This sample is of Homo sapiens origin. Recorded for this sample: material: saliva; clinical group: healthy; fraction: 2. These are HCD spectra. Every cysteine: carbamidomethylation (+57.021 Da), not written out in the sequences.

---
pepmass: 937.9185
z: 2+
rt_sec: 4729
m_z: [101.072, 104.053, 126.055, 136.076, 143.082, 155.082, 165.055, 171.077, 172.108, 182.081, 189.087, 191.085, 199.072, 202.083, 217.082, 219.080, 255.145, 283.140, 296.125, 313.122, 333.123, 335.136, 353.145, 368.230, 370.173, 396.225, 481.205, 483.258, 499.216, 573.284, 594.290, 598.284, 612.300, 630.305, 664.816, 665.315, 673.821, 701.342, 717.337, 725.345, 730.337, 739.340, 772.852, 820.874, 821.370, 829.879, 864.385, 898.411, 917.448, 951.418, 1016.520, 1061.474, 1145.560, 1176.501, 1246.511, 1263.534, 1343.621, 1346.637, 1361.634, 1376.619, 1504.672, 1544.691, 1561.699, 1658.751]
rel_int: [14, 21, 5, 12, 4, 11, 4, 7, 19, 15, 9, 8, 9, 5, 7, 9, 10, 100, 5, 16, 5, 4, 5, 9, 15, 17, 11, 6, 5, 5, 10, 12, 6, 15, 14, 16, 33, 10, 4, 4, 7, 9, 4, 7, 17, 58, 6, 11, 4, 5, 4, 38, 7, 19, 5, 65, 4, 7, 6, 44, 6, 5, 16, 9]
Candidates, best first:
1. ESPGQLSDYRVENSMY (99%)
Elemental formula: C79H119N21O30S
Error: +3.8 ppm
Cleavages seen: 11 of 15
Protein's organism: Homo sapiens
Peak assignments:
| m/z | ion |
|---|---|
| 101.072 | imm(Q) |
| 104.053 | imm(M) |
| 136.076 | imm(Y) |
| 155.082 | int. PG |
| 182.081 | y1 |
| 189.087 | a2 |
| 191.085 | int. SM-CO |
| 199.072 | b2-H2O |
| 202.083 | int. NS |
| 217.082 | b2 |
| 219.080 | int. SM |
| 283.140 | int. PGQ |
| 296.125 | b3-H2O |
| 313.122 | y2 |
| 333.123 | int. NSM |
| 353.145 | b4-H2O |
| 370.173 | int. SPGQ |
| 396.225 | int. PGQL |
| 481.205 | b5-H2O |
| 483.258 | int. PGQLS |
| 499.216 | b5 |
| 594.290 | b6-H2O |
| 598.284 | int. PGQLSD |
| 612.300 | b6 |
| 772.852 | b14-H2O²⁺ |
| 820.874 | y14-H2O²⁺ |
| 821.370 | y14-NH3²⁺ |
| 829.879 | y14²⁺ |
| 864.385 | y15-H2O²⁺ |
| 898.411 | y7 |
| 1061.474 | y8 |
| 1176.501 | y9 |
| 1246.511 | y10-NH3 |
| 1263.534 | y10 |
| 1343.621 | b12-H2O |
| 1361.634 | b12 |
| 1376.619 | y11 |
| 1504.672 | y12 |
| 1544.691 | b14-H2O |
| 1561.699 | y13 |
| 1658.751 | y14 |